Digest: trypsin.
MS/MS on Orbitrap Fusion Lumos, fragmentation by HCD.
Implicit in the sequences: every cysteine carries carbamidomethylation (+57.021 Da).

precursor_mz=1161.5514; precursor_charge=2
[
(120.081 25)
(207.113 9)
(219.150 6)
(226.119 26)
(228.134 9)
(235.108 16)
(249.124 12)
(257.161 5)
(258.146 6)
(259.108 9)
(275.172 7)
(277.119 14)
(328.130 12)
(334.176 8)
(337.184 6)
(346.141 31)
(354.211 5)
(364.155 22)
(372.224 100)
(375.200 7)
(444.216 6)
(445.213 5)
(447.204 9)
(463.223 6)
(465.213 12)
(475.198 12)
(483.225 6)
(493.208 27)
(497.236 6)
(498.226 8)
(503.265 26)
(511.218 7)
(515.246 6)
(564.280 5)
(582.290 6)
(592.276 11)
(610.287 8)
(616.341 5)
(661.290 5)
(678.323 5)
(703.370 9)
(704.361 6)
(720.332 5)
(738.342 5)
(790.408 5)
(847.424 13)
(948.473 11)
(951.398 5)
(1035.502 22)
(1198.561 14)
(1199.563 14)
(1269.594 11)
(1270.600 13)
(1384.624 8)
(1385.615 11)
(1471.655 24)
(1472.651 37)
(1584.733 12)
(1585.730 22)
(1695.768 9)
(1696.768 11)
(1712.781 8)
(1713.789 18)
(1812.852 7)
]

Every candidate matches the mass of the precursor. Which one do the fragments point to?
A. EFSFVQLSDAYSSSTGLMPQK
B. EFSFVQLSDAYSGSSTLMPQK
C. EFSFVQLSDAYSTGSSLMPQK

Selected: C, EFSFVQLSDAYSTGSSLMPQK.

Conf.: very high, 99%
Fragment assignments: {"y2+": 275.172, "y3+": 372.224, "y4+": 503.265, "y5+": 616.341, "y6+": 703.370, "y7+": 790.408, "y8+": 847.424, "y9+": 948.473, "y10+": 1035.502, "y11+": 1198.561, "y12+": 1269.594, "y13+": 1384.624, "y14+": 1471.655, "y15+": 1584.733, "y16+": 1712.781, "b2+": 277.119, "b3+": 364.155, "b4+": 511.218, "b5+": 610.287, "b6+": 738.342, "y2-NH3+": 258.146, "y3-H2O+": 354.211, "y16-NH3+": 1695.768, "b2-H2O+": 259.108, "b3-H2O+": 346.141, "b4-H2O+": 493.208, "b5-H2O+": 592.276, "b6-H2O+": 720.332, "a2+": 249.124, "a5+": 582.290, "int(PQ)": 226.119, "int(VQ)": 228.134, "int(FVQ)": 375.200, "F immonium": 120.081, "y11+ iso1": 1199.563, "y12+ iso1": 1270.600, "y14+ iso1": 1472.651, "y15+ iso1": 1585.730, "y16-NH3+ iso1": 1696.768}